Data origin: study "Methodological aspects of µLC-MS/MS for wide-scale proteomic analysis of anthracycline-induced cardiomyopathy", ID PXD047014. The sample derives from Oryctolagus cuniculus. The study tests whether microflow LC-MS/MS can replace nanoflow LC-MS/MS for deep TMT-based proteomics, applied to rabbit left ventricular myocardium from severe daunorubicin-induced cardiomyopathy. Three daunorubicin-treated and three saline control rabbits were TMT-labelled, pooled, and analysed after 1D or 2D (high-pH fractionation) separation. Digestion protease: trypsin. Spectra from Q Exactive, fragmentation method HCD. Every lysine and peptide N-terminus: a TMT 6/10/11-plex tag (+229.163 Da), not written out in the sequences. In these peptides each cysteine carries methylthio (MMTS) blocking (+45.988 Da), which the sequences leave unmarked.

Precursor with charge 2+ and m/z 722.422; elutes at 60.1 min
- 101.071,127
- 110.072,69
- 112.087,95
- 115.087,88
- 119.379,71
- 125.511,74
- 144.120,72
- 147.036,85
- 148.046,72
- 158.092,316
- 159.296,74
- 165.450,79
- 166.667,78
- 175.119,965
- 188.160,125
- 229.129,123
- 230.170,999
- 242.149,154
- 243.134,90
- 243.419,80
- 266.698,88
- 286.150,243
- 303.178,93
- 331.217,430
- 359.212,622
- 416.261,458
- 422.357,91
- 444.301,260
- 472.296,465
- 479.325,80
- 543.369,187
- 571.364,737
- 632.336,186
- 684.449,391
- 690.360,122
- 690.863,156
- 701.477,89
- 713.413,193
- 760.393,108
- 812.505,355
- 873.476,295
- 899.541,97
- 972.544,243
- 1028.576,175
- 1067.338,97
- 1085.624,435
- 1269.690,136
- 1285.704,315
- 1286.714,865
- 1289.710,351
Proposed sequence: ELVLQSELGAR (prob. 99%)
Mods: only the fixed ones; Formula: C60[13C]4H111N16[15N]O20; Calculated monoisotopic mass: 1442.8296 Da; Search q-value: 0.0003
Interpreted peaks:
ion	m/z
immonium Q	101.071
immonium R-NH3	112.087
y1-NH3	158.092
y1	175.119
y2-NH3	229.129
cleaved tag	230.170
int. LQ	242.149
int. EL	243.134
y3-NH3	286.150
y3	303.178
a1	331.217
b1	359.212
y4	416.261
a2	444.301
b2	472.296
a3	543.369
b3	571.364
y6	632.336
b4	684.449
parent-H2O++	713.413
y7	760.393
b5	812.505
y8	873.476
b6	899.541
y9	972.544
b7	1028.576
y10	1085.624